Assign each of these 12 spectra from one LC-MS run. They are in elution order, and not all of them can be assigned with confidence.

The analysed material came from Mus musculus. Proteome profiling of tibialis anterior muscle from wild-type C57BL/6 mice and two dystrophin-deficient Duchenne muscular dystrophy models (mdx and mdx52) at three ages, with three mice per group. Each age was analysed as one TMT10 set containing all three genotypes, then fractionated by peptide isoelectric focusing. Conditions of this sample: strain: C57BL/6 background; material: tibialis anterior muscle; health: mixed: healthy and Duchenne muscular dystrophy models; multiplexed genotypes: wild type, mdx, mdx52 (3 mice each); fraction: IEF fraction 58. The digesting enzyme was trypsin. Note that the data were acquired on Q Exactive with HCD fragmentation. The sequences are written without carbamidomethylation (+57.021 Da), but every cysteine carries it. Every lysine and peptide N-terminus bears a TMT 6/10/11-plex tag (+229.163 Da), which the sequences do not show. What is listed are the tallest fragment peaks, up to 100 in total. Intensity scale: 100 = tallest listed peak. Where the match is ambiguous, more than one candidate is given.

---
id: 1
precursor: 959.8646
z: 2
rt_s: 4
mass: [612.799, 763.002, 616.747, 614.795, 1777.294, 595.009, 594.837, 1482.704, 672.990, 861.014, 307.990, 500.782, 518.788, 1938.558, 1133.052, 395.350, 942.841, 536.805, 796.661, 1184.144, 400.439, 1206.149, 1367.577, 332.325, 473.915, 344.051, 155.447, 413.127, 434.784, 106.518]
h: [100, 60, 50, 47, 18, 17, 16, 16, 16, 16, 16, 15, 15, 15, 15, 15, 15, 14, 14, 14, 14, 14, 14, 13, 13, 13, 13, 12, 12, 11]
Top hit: no reliable match
Precursor neutral mass: 1917.715 Da

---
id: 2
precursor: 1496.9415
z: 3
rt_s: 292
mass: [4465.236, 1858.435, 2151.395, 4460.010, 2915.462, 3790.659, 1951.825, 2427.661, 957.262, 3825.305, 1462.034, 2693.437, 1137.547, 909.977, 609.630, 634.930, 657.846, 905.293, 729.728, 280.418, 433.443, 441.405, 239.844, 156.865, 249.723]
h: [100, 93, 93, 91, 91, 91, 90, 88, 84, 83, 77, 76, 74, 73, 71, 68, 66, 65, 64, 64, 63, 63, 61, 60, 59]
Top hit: unassigned
Precursor neutral mass: 4487.803 Da

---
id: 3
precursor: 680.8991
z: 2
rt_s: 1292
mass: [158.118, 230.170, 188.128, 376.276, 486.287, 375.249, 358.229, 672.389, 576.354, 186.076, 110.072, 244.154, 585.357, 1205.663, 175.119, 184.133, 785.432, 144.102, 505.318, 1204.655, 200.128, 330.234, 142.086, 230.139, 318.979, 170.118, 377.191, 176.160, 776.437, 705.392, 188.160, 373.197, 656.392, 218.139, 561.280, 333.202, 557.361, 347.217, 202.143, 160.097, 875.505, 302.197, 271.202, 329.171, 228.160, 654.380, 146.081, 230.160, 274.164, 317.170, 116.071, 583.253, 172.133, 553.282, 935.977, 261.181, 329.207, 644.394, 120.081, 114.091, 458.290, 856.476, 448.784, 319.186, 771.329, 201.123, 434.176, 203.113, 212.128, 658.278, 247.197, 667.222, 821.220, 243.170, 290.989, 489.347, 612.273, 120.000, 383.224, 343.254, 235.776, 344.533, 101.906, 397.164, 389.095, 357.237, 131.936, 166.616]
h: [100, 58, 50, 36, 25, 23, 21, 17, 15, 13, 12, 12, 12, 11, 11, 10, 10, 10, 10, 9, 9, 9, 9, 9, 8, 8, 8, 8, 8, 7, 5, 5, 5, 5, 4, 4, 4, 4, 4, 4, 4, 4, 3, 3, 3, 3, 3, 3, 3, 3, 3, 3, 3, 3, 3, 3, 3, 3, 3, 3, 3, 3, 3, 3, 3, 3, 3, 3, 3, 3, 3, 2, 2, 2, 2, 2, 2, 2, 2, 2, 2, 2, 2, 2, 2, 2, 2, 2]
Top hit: QQVAEAEK (fairly confident, 90%)
Chemical formula: C53[13C]8H103N13[15N]2O19
Mass error: +5.3 ppm
Share of listed intensity explained: 34%
Precursor neutral mass: 1359.784 Da
Peaks accounted for: [(230.17, "cleaved tag"), (376.28, "y1"), (486.29, "b2"), (358.23, "b1"), (672.39, "precursor-NH3++"), (576.35, "y3"), (585.36, "b3"), (785.43, "b5"), (505.32, "y2"), (330.23, "a1"), (776.44, "y5"), (705.39, "y4"), (656.39, "b4"), (557.36, "a3"), (875.51, "y6"), (458.29, "a2"), (856.48, "b6")]

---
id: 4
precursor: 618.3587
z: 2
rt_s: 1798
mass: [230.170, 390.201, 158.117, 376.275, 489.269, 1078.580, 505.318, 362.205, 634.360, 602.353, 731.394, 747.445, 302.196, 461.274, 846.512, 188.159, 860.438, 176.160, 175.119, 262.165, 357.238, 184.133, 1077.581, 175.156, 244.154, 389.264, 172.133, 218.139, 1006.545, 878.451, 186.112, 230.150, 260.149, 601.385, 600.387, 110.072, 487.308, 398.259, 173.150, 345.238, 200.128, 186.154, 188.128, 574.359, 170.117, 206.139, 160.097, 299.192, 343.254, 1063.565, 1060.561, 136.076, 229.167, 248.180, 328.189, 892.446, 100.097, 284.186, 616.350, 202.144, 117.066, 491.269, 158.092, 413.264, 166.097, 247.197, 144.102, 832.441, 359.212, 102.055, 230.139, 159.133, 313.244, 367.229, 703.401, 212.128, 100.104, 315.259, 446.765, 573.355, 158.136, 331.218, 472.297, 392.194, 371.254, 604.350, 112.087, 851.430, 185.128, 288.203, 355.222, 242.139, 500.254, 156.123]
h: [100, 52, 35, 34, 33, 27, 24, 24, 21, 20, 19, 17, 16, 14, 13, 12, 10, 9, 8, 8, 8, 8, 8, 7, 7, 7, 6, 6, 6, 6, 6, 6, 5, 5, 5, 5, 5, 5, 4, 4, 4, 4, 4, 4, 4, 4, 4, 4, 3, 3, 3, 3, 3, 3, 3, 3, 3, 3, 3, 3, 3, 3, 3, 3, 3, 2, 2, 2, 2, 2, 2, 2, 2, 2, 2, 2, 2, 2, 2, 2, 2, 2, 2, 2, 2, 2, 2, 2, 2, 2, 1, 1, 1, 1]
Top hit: MGALEEK (tentative, 45%) / another sequence or form (tentative, 55%)
Precursor neutral mass: 1234.703 Da
Peaks accounted for: [(230.17, "cleaved tag"), (376.28, "y1"), (489.27, "b3"), (505.32, "y2"), (634.36, "y3"), (602.35, "b4"), (731.39, "b5"), (747.45, "y4"), (461.27, "a3"), (860.44, "b6"), (487.31, "y2-H2O"), (574.36, "a4"), (616.35, "y3-H2O"), (832.44, "a6"), (102.06, "imm(E)"), (703.40, "a5")]

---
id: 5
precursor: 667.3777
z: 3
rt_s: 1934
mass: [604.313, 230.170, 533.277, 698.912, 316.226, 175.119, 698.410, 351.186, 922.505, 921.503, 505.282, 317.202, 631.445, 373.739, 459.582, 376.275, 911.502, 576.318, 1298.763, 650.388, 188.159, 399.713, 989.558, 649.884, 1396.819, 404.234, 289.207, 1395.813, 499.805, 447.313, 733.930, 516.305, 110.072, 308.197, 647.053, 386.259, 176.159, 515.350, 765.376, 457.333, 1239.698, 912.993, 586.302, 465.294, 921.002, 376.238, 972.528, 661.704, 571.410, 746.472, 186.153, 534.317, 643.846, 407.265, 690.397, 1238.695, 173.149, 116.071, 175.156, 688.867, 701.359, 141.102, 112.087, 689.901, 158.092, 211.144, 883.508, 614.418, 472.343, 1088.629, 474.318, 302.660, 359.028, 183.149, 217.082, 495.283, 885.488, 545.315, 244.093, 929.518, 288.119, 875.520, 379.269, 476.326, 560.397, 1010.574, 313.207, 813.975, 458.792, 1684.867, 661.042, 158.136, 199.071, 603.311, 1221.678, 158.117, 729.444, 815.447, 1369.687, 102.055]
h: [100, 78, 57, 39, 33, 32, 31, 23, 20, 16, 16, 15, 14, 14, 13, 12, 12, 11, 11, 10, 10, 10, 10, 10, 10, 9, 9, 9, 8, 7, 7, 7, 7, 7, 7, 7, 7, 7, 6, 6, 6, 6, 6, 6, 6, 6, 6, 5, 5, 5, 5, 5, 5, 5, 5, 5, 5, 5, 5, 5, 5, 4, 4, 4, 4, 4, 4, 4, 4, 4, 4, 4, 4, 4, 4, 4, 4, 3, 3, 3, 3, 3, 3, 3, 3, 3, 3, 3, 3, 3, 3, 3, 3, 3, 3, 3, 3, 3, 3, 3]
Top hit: not identified
Precursor neutral mass: 1999.111 Da

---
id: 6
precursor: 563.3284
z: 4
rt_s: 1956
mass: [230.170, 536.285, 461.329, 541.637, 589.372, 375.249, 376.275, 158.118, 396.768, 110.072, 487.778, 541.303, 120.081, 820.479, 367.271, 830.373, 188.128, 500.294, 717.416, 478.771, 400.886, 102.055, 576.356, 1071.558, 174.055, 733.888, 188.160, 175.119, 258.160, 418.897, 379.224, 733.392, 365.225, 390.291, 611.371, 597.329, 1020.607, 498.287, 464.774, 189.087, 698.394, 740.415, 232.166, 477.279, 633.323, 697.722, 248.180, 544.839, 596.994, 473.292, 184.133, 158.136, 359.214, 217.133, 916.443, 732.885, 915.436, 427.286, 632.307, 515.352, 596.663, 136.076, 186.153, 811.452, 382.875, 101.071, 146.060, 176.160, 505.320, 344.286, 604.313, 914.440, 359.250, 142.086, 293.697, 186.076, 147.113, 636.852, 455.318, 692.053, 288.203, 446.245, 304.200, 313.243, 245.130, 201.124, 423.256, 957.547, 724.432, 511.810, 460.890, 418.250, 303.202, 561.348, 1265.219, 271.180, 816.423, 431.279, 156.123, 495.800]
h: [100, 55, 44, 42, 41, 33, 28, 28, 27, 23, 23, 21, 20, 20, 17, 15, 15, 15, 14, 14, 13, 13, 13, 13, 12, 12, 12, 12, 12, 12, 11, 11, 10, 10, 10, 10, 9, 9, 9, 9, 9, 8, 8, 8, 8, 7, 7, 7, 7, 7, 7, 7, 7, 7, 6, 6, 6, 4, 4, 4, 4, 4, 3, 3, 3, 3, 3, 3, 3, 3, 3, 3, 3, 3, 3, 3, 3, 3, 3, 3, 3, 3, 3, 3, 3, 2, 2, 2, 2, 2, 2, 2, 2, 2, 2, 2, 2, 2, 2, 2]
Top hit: no reliable match
Precursor neutral mass: 2249.284 Da

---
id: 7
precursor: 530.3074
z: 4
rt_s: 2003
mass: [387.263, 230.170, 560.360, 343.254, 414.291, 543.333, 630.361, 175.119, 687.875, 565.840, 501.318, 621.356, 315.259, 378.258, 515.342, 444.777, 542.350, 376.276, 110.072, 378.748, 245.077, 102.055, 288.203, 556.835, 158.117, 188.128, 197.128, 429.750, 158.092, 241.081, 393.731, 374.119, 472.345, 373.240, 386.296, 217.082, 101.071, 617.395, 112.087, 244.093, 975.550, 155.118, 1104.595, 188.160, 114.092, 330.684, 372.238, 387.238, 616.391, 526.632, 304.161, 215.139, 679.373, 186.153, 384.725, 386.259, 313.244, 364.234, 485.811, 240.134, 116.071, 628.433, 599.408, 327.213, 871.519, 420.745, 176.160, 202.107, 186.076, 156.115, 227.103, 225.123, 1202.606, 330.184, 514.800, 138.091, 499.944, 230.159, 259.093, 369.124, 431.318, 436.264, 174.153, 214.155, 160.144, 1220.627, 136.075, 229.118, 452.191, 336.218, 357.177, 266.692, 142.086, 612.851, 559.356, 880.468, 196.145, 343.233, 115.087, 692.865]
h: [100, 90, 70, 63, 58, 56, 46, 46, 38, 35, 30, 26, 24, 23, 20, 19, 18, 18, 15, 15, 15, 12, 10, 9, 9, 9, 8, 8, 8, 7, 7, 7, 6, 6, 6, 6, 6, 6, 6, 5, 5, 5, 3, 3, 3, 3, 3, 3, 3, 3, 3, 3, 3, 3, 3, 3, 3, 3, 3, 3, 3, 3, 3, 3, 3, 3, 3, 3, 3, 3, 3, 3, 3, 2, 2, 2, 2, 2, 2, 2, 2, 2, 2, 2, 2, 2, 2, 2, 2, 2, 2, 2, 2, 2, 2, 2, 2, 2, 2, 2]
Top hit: no peptide assigned
Precursor neutral mass: 2117.200 Da

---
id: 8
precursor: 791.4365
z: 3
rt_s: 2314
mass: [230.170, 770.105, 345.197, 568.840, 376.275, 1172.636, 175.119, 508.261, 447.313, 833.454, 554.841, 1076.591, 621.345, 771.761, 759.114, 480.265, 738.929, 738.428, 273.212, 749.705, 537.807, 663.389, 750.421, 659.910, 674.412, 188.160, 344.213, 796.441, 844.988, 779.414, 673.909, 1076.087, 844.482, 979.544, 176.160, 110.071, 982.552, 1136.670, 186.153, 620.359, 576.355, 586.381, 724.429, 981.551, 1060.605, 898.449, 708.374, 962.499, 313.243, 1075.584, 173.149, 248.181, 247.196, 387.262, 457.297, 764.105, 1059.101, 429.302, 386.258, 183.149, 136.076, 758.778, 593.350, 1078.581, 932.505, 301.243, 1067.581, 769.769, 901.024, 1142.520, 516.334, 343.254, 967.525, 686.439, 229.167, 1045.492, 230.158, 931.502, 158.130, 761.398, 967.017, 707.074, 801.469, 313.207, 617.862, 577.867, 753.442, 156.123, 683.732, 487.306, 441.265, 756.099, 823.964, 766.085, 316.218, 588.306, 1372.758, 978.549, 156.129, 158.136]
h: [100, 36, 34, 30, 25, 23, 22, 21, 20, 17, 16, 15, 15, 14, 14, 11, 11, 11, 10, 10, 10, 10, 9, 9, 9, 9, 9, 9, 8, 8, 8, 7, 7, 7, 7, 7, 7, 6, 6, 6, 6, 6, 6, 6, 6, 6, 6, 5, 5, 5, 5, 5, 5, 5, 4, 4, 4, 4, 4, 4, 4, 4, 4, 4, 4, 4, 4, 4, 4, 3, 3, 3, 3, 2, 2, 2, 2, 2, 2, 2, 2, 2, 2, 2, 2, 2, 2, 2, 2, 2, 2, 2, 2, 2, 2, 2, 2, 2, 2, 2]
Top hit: DYISAKPLEM(+15.99)SSEAK (confident, 99%)
Chemical formula: C96[13C]12H177N20[15N]3O33S
Mass error: -1.5 ppm
Share of listed intensity explained: 55%
Precursor neutral mass: 2371.288 Da
Peaks accounted for: [(230.17, "cleaved tag"), (770.11, "precursor-CH4SO+++"), (345.20, "b1"), (568.84, "b6++"), (376.28, "y1"), (1172.64, "y9-CH4SO"), (508.26, "b2"), (447.31, "y2"), (833.45, "y6-CH4SO"), (621.35, "b3"), (480.27, "a2"), (738.93, "b9++ iso1"), (738.43, "b9++"), (663.39, "y4"), (750.42, "y5"), (674.41, "b8++ iso1"), (779.41, "b5"), (673.91, "b8++"), (1136.67, "b6"), (576.36, "y3"), (708.37, "b4"), (962.50, "y7-CH4SO"), (1075.58, "y8-CH4SO"), (429.30, "y2-H2O"), (136.08, "imm(Y)"), (593.35, "a3"), (516.33, "int. SAK"), (761.40, "b5-H2O"), (823.96, "y11-H2O++")]

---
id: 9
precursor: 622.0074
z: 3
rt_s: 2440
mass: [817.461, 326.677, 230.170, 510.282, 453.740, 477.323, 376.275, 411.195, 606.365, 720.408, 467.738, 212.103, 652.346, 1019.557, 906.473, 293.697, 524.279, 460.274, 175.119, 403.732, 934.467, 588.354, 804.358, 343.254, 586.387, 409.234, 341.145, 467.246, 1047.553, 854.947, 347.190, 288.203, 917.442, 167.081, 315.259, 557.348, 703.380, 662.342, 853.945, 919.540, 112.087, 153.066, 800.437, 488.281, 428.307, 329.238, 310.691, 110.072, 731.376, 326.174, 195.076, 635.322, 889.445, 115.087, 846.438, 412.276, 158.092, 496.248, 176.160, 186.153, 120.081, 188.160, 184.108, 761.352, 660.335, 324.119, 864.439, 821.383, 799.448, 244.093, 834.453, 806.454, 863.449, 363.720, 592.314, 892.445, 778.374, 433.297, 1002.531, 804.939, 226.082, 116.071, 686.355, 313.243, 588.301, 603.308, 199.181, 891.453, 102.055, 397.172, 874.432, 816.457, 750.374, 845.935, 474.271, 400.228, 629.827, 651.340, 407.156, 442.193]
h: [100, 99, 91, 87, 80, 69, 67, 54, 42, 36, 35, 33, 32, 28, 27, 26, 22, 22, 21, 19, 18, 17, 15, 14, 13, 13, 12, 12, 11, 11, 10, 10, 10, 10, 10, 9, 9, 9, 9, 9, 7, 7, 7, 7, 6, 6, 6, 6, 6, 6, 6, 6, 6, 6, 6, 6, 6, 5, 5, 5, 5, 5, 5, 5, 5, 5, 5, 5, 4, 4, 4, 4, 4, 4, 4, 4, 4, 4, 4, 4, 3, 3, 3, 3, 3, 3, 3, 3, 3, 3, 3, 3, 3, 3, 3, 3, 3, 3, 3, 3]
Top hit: not identified
Precursor neutral mass: 1863.000 Da

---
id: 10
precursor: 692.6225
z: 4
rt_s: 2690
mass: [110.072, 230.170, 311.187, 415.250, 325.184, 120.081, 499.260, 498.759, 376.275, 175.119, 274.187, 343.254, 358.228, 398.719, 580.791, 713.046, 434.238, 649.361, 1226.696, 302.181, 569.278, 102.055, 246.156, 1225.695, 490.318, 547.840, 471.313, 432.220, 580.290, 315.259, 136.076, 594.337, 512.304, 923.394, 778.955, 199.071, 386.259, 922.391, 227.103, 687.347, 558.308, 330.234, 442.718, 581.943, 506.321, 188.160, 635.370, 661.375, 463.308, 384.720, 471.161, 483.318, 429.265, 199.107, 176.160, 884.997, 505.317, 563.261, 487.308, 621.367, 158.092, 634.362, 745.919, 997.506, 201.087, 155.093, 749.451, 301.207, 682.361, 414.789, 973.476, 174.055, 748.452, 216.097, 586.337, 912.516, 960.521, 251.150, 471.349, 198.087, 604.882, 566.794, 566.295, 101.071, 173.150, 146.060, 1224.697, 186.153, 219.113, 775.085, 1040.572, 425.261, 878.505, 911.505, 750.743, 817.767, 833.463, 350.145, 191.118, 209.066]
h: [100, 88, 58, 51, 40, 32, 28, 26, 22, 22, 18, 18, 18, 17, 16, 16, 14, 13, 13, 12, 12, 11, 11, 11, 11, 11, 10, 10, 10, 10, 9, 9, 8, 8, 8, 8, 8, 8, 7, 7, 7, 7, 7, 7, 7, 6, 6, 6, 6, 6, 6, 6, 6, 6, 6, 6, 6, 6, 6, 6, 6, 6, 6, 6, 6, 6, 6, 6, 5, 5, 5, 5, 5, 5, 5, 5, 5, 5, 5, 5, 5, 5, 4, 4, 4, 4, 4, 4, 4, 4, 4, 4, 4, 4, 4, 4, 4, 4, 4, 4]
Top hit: no peptide assigned
Precursor neutral mass: 2766.461 Da

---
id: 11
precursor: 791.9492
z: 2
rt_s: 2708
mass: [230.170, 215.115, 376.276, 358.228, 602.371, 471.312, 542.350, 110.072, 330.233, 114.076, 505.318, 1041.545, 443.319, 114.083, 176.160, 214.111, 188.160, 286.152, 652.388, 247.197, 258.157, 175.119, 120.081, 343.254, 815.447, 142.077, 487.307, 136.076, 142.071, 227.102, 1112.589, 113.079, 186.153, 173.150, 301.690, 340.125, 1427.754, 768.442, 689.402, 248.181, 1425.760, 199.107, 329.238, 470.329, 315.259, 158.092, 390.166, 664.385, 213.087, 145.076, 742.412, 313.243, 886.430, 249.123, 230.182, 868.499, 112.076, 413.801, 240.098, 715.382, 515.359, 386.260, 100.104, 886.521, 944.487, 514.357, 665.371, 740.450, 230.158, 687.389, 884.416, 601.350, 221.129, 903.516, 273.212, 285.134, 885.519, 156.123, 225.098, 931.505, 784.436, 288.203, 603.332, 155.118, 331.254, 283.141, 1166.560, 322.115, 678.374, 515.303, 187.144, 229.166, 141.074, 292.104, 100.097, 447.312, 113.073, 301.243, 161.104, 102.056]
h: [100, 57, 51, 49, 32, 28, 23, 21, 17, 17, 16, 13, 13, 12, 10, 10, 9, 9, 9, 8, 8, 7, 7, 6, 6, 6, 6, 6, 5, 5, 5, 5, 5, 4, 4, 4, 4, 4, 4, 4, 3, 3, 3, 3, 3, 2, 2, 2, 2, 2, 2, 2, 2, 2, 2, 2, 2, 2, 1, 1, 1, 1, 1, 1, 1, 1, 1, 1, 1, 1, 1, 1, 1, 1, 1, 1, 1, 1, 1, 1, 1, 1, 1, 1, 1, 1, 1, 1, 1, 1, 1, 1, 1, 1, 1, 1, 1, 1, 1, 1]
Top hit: QIAPEYFEK (confident, 99%)
Chemical formula: C69[13C]8H117N13[15N]2O20
Mass error: +1.9 ppm
Share of listed intensity explained: 52%
Precursor neutral mass: 1581.884 Da
Peaks accounted for: [(230.17, "cleaved tag"), (376.28, "y1"), (358.23, "b1"), (471.31, "b2"), (542.35, "b3"), (330.23, "a1"), (505.32, "y2"), (1041.55, "y6"), (443.32, "a2"), (652.39, "y3"), (120.08, "imm(F)"), (815.45, "y4"), (487.31, "y2-H2O"), (136.08, "imm(Y)"), (1112.59, "y7"), (768.44, "b5"), (390.17, "int. PEY"), (944.49, "y5"), (514.36, "a3"), (740.45, "a5"), (903.52, "a6"), (931.51, "b6"), (102.06, "imm(E)")]

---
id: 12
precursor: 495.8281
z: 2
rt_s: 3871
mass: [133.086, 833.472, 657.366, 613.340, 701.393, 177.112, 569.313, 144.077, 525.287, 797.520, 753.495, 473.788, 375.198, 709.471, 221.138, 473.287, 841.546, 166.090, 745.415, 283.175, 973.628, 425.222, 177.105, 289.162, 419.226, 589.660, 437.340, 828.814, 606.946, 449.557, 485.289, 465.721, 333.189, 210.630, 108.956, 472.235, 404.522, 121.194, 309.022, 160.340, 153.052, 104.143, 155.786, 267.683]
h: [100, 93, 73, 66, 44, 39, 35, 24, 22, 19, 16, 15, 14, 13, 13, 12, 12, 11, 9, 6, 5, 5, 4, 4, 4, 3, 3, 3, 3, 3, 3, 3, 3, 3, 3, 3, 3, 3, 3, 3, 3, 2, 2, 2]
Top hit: unknown
Precursor neutral mass: 989.642 Da